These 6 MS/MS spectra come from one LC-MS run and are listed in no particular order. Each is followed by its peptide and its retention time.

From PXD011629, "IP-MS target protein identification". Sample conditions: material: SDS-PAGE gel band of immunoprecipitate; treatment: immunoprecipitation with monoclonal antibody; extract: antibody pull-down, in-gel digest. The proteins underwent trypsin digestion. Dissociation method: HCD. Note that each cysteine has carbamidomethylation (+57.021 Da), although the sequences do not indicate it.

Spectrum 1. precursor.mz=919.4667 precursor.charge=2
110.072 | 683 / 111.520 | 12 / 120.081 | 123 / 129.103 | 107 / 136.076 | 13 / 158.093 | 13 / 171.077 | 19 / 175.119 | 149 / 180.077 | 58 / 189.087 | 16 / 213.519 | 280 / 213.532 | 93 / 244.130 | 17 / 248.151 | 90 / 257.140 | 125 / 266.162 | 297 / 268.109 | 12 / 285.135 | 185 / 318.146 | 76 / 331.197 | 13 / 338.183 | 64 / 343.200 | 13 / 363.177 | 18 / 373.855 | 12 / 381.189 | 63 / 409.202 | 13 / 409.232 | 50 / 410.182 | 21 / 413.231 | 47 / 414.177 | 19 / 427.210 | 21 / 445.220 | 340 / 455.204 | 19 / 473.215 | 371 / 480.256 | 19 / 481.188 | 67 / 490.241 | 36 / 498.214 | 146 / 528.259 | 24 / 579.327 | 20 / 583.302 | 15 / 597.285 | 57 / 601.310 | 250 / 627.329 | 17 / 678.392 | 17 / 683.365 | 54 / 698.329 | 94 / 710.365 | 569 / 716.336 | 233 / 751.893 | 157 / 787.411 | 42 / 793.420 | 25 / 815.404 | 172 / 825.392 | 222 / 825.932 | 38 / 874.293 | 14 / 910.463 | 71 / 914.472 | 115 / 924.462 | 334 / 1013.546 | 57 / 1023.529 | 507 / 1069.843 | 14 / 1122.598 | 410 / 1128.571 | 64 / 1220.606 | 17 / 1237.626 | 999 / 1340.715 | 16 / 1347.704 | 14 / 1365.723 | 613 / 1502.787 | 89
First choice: STFHKDVVVDLVCYR
Reliability: 0.99
Ion assignments: {"110.072": "H immonium", "120.081": "F immonium", "136.076": "Y immonium", "158.093": "y1-NH3", "171.077": "b2-H2O", "175.119": "y1", "189.087": "b2", "244.130": "int KD", "257.140": "int FH-CO", "266.162": "int HK", "285.135": "int FH", "318.146": "b3-H2O", "338.183": "y2", "343.200": "int KDV", "381.189": "int HKD", "413.231": "int FHK", "445.220": "a4", "455.204": "b4-H2O", "473.215": "b4", "480.256": "int HKDV", "481.188": "y3-NH3", "498.214": "y3", "528.259": "int FHKD", "583.302": "b5-H2O", "597.285": "y4", "601.310": "b5", "683.365": "y11^2", "698.329": "b6-H2O", "710.365": "y5", "716.336": "b6", "751.893": "y12^2", "787.411": "a7", "815.404": "b7", "825.392": "y6", "910.463": "p-H2O^2", "914.472": "b8", "924.462": "y7", "1013.546": "b9", "1023.529": "y8", "1122.598": "y9", "1128.571": "b10", "1220.606": "y10-NH3", "1237.626": "y10", "1340.715": "b12", "1347.704": "y11-H2O", "1365.723": "y11", "1502.787": "y12"}
RT (min): 42.3

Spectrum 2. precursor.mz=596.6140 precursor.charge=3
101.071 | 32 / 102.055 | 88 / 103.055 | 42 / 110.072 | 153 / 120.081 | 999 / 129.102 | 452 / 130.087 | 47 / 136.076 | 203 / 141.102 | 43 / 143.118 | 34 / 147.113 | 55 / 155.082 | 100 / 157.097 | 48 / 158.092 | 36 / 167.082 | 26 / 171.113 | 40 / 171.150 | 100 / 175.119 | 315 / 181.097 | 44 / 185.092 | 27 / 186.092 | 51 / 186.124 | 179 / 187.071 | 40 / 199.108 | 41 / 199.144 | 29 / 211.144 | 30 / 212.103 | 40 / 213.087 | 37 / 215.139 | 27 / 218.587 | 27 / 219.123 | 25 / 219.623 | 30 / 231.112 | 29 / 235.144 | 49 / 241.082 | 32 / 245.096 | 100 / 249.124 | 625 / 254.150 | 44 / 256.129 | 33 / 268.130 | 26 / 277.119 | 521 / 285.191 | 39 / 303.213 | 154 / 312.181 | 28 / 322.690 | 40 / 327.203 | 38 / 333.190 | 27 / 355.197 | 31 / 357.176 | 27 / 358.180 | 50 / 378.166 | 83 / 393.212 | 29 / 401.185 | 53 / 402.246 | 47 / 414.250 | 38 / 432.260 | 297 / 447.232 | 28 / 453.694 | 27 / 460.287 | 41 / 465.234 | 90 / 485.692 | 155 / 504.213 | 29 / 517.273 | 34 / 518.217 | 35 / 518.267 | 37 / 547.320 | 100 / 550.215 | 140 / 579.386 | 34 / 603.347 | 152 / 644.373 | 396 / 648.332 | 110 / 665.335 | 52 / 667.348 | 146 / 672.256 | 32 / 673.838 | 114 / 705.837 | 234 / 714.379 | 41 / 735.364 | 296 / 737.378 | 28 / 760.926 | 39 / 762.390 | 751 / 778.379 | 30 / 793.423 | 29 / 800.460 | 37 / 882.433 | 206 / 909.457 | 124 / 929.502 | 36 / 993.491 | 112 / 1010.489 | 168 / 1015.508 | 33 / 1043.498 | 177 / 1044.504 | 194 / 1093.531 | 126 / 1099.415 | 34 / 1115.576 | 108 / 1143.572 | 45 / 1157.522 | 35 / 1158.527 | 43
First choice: FETPGVM[+15.9949]QFSSEEKR
Reliability: 0.99
Ion assignments: {"101.071": "Q immonium", "102.055": "E immonium", "120.081": "F immonium", "158.092": "y1-NH3", "175.119": "y1", "249.124": "a2", "254.150": "int PGV", "256.129": "int TPG", "277.119": "b2", "303.213": "y2", "355.197": "int TPGV", "378.166": "b3", "401.185": "int PGVM[+15.9949]", "414.250": "y3-H2O", "432.260": "y3", "648.332": "y5", "673.838": "y12-CH4SO^2", "705.837": "y12^2", "735.364": "y6", "882.433": "y7", "1010.489": "y8", "1093.531": "y9-CH4SO", "1157.522": "y9", "1158.527": "y9 13C"}
Another precursor seems to contribute: VGKFPFAANSR/2 at m/z 597.33, with b2 157.097, b3 285.191, y4 447.232, y5 518.267, y6 665.335, y7 762.390, y8 909.457
RT (min): 36.3

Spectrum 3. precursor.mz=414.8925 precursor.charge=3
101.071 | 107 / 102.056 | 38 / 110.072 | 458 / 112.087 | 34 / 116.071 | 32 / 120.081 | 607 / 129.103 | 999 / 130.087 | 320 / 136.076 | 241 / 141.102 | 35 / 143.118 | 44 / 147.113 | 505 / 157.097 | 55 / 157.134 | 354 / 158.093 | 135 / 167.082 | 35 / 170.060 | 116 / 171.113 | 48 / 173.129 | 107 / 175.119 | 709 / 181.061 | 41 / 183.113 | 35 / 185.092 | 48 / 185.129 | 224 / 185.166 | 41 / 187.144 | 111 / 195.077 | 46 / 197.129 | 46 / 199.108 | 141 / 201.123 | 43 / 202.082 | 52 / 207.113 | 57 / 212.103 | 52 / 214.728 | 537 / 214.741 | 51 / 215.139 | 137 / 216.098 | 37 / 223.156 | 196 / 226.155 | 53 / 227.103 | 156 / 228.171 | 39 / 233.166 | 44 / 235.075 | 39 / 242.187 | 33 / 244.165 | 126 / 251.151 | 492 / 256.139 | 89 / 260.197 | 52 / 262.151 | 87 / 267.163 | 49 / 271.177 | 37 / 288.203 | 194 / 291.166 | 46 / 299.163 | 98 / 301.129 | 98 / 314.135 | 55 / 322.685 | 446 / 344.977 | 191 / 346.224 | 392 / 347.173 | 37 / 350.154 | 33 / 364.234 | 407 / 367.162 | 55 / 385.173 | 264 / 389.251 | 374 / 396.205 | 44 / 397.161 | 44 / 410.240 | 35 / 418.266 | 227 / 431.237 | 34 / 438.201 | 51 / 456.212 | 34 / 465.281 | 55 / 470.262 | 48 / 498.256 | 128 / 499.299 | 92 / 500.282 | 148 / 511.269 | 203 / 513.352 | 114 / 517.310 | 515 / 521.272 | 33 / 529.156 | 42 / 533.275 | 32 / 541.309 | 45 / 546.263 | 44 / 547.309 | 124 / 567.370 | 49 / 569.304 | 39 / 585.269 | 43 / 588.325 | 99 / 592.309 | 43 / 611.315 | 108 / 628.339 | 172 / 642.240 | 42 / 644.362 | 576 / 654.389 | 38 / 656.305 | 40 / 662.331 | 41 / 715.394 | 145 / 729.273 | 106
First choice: HLLM[+15.9949]SQQTLR
Reliability: 0.99
Ion assignments: {"101.071": "Q immonium", "110.072": "H immonium", "112.087": "R-NH3 immonium", "158.093": "y1-NH3", "175.119": "y1", "223.156": "a2", "251.151": "b2", "256.139": "b4^2", "271.177": "y2-NH3", "288.203": "y2", "346.224": "b3-H2O", "364.234": "b3", "389.251": "y3", "499.299": "y4-H2O", "500.282": "y4-NH3", "511.269": "b4", "517.310": "y4", "628.339": "y5-NH3"}
RT (min): 28.2

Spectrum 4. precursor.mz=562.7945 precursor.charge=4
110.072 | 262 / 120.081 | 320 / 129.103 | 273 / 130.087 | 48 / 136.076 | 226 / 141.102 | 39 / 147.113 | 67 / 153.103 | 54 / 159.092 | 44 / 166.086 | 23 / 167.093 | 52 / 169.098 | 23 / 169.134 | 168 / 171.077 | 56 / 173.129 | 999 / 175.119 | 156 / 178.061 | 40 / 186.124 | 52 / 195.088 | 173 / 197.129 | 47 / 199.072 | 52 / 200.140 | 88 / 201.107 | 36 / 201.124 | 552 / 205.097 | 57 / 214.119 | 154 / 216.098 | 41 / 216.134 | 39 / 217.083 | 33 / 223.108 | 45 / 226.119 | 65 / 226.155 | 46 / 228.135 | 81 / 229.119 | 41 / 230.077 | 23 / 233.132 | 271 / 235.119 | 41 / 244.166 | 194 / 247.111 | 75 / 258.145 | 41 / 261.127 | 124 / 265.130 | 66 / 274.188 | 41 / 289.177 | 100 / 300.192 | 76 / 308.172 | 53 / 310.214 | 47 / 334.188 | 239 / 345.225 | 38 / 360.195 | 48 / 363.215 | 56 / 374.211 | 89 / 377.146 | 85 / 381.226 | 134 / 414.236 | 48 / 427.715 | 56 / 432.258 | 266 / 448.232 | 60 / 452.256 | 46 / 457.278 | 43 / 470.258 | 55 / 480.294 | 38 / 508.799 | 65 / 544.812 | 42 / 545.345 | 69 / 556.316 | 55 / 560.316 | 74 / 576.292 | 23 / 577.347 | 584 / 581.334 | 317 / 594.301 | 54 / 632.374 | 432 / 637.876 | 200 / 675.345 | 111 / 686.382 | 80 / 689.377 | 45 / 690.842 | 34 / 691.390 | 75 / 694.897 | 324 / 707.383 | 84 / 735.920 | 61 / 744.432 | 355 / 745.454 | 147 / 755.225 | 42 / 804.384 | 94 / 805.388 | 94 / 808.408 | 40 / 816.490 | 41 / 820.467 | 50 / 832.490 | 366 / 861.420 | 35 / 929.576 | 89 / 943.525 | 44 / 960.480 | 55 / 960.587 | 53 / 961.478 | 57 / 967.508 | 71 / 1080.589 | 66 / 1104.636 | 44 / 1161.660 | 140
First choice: M[+15.9949]LINQHTLLFGGDTNPVHPK
Reliability: 0.99
Ion assignments: {"110.072": "H immonium", "120.081": "F immonium", "129.103": "y1-H2O", "130.087": "y1-NH3", "147.113": "y1", "197.129": "b2-CH4SO", "226.155": "y2-H2O", "230.077": "int GGD", "233.132": "a2", "244.166": "y2", "261.127": "b2", "289.177": "y5^2", "310.214": "b3-CH4SO", "334.188": "int PVH", "363.215": "y3-H2O", "374.211": "b3", "377.146": "int FGGD", "381.226": "y3", "427.715": "b7^2", "448.232": "int NPVH", "480.294": "y4", "560.316": "y5-NH3", "577.347": "y5", "689.377": "b6-CH4SO", "691.390": "y6", "967.508": "b8", "1080.589": "b9"}
Another precursor seems to contribute: SLVNLGGSKSISISVAR/3 at m/z 563.33, with y1 175.119, b2 201.124, b3 300.192, y3 345.225, b4 414.236, y4 432.258, y5 545.345, y6 632.374, y7 745.454, y8 832.490, b10 943.525, y9 960.587, y11 1104.636, y12 1161.660
RT (min): 43.5

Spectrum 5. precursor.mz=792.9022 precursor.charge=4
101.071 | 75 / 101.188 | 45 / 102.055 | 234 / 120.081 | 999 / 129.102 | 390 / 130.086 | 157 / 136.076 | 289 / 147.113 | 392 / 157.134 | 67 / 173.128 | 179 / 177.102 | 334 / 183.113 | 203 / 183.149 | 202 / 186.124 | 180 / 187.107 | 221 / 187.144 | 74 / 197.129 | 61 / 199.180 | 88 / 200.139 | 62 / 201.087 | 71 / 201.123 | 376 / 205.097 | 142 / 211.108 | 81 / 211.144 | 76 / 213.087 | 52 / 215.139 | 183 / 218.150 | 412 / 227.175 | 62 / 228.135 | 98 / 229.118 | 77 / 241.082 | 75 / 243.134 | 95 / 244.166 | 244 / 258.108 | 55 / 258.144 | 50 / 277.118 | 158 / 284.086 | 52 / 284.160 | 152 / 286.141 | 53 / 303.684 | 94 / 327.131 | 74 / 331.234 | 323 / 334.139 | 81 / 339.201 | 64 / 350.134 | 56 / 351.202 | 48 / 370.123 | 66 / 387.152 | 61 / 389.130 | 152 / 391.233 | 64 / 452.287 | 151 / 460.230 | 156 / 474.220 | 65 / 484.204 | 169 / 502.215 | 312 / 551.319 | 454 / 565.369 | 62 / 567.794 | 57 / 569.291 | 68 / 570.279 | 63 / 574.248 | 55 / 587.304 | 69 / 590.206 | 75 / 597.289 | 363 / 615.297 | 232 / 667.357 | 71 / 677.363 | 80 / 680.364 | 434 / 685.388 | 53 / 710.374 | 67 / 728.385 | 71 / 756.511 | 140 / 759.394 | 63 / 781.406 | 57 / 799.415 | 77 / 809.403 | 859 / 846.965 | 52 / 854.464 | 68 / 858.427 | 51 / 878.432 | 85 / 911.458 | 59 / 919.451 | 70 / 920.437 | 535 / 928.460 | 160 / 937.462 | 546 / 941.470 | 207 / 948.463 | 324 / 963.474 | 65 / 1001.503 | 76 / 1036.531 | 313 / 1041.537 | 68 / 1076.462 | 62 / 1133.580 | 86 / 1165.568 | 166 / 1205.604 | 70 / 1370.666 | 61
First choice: LSEGDLLAEIETDKATIGFEVQEEGYLAK
Reliability: 0.99
Ion assignments: {"101.071": "Q immonium", "102.055": "E immonium", "120.081": "F immonium", "129.102": "y1-H2O", "130.086": "y1-NH3", "136.076": "Y immonium", "147.113": "y1", "173.128": "a2", "177.102": "int GF-CO", "183.113": "b2-H2O", "187.144": "int TI-CO", "197.129": "int TI-H2O", "199.180": "int LL-CO", "200.139": "y2-H2O", "201.087": "int AE", "201.123": "b2", "205.097": "int GF", "215.139": "int TI", "218.150": "y2", "227.175": "int LL", "228.135": "int VQ", "229.118": "int DL", "243.134": "int EI", "258.108": "int QE", "277.118": "int FE", "286.141": "int GDL", "331.234": "y3", "334.139": "int GFE", "350.134": "int EGY", "387.152": "int QEE", "389.130": "int SEGD", "460.230": "y8-H2O^2", "474.220": "a5", "484.204": "b5-H2O", "502.215": "b5", "551.319": "y5", "587.304": "a6", "597.289": "b6-H2O", "615.297": "b6", "680.364": "y6", "710.374": "b7-H2O", "728.385": "b7", "781.406": "b8-H2O", "799.415": "b8", "809.403": "y7", "919.451": "y8-H2O", "920.437": "y8-NH3", "928.460": "b9", "937.462": "y8", "1036.531": "y9", "1041.537": "b10", "1165.568": "y10"}
RT (min): 59.8

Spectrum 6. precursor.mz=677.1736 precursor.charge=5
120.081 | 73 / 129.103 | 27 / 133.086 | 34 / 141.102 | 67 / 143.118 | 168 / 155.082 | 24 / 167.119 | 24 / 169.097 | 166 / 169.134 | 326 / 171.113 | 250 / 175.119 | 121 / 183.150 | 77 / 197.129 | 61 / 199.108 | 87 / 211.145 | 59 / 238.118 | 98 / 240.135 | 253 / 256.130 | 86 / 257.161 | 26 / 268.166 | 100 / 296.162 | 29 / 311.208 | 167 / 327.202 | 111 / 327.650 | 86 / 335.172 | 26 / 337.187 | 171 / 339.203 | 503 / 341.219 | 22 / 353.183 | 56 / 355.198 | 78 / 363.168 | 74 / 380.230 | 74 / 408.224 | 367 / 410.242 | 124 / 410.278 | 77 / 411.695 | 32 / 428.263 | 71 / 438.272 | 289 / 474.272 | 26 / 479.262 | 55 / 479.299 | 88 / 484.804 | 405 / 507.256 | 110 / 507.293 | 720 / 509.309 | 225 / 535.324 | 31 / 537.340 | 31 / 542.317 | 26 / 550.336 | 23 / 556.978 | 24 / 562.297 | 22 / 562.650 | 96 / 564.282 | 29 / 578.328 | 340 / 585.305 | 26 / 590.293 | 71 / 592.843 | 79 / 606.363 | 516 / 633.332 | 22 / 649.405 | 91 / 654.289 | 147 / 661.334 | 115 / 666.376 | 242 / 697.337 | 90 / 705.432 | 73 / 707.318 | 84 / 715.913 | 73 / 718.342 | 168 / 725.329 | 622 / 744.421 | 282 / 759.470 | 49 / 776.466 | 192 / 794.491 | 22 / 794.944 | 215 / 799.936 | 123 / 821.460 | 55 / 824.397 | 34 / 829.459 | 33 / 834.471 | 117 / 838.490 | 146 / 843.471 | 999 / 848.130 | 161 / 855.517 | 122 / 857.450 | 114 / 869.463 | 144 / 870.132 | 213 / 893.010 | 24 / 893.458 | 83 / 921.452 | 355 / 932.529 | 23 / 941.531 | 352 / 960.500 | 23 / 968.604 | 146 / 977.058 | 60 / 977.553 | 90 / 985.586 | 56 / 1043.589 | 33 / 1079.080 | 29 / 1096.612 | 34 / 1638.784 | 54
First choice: VAPAPAAVVPPTGPGM[+15.9949]APVPTGVFTDIPISNIRR
Reliability: 0.99
Ion assignments: {"120.081": "F immonium", "141.102": "int AP-CO", "143.118": "a2", "155.082": "int GP", "169.097": "int AP", "169.134": "int VP-CO", "171.113": "b2", "175.119": "y1", "183.150": "int IP-CO", "197.129": "int VP", "199.108": "int PT", "211.145": "int IP", "238.118": "int PTG-H2O", "240.135": "int APA", "256.130": "int PTG", "268.166": "b3", "296.162": "int PPT", "311.208": "a4", "337.187": "int APAP", "339.203": "b4", "341.219": "int AAVV", "353.183": "int PPTG", "355.198": "int VPTG", "408.224": "int PAPAA", "428.263": "y7^2", "438.272": "int PAAVV", "479.299": "a6", "484.804": "y8^2", "507.256": "int PPTGPG", "507.293": "b6", "535.324": "int PAAVVP", "542.317": "y9^2", "550.336": "a7", "562.650": "y15^3", "578.328": "b7", "592.843": "y10^2", "666.376": "y11^2", "715.913": "y12^2", "744.421": "y13^2", "776.466": "b9", "794.944": "y14^2", "834.471": "y15-H2O^2", "838.490": "y7-NH3", "843.471": "y15^2", "855.517": "y7", "869.463": "y25^3", "893.010": "y16^2", "932.529": "y17-H2O^2", "941.531": "y17^2", "968.604": "y8", "977.058": "y18^2", "977.553": "y18^2 13C", "1079.080": "y20^2"}
RT (min): 55.8